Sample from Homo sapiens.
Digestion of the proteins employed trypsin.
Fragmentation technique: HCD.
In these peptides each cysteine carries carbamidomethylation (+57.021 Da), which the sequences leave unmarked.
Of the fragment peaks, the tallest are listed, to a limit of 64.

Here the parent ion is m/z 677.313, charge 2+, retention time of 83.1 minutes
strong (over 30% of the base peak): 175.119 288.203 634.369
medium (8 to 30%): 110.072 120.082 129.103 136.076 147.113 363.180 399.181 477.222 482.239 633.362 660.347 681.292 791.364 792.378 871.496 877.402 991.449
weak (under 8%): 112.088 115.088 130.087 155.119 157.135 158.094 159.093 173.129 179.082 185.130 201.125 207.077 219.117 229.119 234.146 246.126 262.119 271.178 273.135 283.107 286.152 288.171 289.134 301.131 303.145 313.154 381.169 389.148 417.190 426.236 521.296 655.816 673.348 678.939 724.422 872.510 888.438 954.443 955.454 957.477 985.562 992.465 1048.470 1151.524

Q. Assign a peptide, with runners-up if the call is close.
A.
#1 [+43.0058]-YRNPVSQCMR, secure

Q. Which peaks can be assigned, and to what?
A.
| m/z | ion |
|---|---|
| 112.088 | Imm-R-NH3 |
| 136.076 | Imm-Y |
| 158.094 | y1-NH3 |
| 175.119 | y1 |
| 179.082 | a1 |
| 207.077 | b1 |
| 289.134 | y2-NH3 |
| 363.180 | b2 |
| 477.222 | b3 |
| 673.348 | b5 |
| 681.292 | y5 |
| 877.402 | y7 |
| 888.438 | b7 |
| 991.449 | y8 |
| 1048.470 | b8 |

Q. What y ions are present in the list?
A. y1, y5, y7 and y8.

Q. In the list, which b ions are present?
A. b1, b2, b3, b5, b7 and b8.